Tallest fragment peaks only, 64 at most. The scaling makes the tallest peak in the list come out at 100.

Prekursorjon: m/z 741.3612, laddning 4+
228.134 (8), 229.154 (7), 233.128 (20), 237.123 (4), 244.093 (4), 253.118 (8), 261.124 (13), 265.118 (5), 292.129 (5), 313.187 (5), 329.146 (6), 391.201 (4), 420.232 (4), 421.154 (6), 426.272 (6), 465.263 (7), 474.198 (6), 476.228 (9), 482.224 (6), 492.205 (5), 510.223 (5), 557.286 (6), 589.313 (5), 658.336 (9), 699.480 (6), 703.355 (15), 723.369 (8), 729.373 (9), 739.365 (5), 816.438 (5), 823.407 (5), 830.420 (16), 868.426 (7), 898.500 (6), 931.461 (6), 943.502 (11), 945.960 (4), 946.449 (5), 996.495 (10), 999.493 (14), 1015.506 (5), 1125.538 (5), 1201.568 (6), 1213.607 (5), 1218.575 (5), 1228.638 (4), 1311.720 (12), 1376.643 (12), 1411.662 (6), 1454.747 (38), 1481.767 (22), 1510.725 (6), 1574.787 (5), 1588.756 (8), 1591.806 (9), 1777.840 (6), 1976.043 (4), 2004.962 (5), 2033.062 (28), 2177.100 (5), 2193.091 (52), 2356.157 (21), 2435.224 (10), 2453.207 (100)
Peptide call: TSTGYPYC[+57.0215]GGTLIHPEWVLTATHC[+57.0215]LK [99%]
Mass error: +0.1 ppm | Share of listed intensity explained: 58% | Bonds covered: 14 of 25 | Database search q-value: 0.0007 | Order not fixed by the main ion series: T1-Y5, G10-I13, P15-E16, W17-V18, C24-K26
Assigned peaks: 420.232: y3, 557.286: y4, 658.336: y5, 729.373: y6, 830.420: y7, 943.502: y8, 1228.638: y10, 1454.747: y12, 1591.806: y13, 1976.043: y17, 2033.062: y18, 2193.091: y19, 2356.157: y20, 2453.207: y21, 510.223: b5, 1574.787: y13-NH3, 2435.224: y21-H2O, 329.146: b4-H2O, 492.205: b5-H2O, 482.224: a5, 233.128: int. YP-CO, 261.124: int. YP, 421.154: int. PYC[+57.0215]

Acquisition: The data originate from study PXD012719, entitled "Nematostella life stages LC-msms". The sample comes from Nematostella vectensis. The proteins had been digested by trypsin. Acquired on Q Exactive. Fragment peaks have been charge-reduced to 1+ wherever their charge could be determined.